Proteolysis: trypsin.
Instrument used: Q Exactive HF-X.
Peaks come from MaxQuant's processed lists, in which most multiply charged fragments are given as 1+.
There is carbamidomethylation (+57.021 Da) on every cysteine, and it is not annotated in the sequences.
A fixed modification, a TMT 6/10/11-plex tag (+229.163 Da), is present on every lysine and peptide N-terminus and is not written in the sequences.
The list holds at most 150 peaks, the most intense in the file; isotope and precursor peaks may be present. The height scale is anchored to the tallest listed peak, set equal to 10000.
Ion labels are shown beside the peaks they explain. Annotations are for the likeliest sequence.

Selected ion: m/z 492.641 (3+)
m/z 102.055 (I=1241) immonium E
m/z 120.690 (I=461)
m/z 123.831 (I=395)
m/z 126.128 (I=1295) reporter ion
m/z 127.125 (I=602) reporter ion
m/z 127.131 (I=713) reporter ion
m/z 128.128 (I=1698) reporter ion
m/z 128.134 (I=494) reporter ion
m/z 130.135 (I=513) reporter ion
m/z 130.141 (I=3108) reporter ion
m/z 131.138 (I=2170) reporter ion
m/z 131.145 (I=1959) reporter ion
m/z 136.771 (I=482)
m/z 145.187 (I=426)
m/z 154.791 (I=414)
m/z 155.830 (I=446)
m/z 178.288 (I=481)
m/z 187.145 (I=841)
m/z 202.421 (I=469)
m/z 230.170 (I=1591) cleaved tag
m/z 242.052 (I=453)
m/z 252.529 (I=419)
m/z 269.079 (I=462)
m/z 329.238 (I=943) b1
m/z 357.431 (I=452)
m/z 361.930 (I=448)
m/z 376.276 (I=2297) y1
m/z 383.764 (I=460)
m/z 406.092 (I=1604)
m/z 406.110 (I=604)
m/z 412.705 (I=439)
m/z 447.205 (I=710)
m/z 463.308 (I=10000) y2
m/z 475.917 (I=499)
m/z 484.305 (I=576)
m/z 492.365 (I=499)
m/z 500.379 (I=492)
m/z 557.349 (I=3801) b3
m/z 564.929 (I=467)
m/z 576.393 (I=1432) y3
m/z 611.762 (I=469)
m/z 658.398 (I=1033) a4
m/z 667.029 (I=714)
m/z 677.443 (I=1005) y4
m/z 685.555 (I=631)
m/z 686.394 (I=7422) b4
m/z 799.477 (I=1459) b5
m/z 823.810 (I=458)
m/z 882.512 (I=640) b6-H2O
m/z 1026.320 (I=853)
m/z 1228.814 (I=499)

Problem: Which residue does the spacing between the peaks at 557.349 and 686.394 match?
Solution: The interval measures 129.045 and matches glutamate (E), residue mass 129.043.

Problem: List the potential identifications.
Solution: VLDELTLSK
Reliability: 0.99